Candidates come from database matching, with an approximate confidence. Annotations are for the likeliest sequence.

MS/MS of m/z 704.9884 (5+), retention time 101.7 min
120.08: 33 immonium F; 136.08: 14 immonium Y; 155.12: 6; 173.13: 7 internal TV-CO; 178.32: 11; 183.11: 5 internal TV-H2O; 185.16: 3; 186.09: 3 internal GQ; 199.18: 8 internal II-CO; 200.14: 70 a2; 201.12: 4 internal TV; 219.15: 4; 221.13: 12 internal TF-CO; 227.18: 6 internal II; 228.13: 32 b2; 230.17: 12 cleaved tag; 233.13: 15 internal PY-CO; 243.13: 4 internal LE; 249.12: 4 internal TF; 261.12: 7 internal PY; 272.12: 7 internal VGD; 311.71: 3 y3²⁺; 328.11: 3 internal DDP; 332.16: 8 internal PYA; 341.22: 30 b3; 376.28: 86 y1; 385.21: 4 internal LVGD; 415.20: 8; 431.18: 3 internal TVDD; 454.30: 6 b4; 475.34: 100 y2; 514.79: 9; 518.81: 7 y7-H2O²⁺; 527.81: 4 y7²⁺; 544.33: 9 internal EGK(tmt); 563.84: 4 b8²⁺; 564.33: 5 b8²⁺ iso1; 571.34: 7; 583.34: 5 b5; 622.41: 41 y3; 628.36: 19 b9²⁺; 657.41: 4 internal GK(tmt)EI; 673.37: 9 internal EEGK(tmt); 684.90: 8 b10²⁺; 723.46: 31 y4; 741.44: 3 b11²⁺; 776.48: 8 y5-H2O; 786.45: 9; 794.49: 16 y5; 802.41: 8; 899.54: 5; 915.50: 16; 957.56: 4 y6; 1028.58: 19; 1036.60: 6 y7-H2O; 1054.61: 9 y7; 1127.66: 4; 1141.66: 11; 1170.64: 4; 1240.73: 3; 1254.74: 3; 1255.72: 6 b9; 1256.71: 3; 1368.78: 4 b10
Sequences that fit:
* NIILEEGK(tmt)EILVGDVGQTVDDPYATFVK(tmt) | near certain
PTMs: a TMT 6/10/11-plex tag on K8 and a TMT 6/10/11-plex tag on K28
Chemical formula: C154[13C]8H260N34[15N]2O50
Calculated monoisotopic mass: 3519.9118 Da
Bond coverage: 15 of 27
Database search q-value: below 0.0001
From protein: Cofilin-1 (CFL1, P23528)
Taxon: Homo sapiens

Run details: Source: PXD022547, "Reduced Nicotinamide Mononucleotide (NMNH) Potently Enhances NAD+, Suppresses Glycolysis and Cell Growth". In terms of species, the sample is from Homo sapiens. Experimental condition: material: cultured cells. The protease here was trypsin. Instrument: Orbitrap Fusion Lumos (fragmentation by HCD).